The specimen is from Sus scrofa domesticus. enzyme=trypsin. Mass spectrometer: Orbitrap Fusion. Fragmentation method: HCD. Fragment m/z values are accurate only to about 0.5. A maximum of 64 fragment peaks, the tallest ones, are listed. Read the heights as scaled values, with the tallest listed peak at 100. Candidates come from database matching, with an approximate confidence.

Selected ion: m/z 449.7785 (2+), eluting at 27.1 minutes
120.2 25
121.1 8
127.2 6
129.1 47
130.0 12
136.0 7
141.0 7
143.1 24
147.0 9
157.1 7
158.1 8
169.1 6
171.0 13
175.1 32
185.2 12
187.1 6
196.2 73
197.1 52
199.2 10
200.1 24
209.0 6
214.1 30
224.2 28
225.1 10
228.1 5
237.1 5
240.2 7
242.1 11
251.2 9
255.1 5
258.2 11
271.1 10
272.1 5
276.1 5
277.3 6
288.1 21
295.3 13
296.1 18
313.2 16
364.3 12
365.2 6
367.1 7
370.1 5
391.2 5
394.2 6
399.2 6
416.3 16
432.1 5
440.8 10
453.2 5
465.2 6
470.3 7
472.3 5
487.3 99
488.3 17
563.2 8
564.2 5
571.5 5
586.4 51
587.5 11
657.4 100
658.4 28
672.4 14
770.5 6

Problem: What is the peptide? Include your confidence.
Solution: QLAVAQLR - secure

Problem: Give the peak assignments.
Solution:
157.1  y1-H2O
158.1  y1-NH3
175.1  y1
224.2  b2-H2O
242.1  b2
288.1  y2
295.3  b3-H2O
296.1  b3-NH3
313.2  b3
394.2  b4-H2O
399.2  y3-NH3
416.3  y3
440.8  parent-H2O 2+
465.2  b5-H2O
470.3  y4-NH3
487.3  y4
488.3  y4 M+1
586.4  y5
587.5  y5 M+1
657.4  y6
658.4  y6 M+1
770.5  y7

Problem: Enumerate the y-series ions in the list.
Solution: y1, y2, y3, y4, y5, y6 and y7.

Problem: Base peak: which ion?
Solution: Peak m/z 657.4 -> y6: the last 6 residues (AVAQLR), charge 1+.

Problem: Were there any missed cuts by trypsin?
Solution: There are none.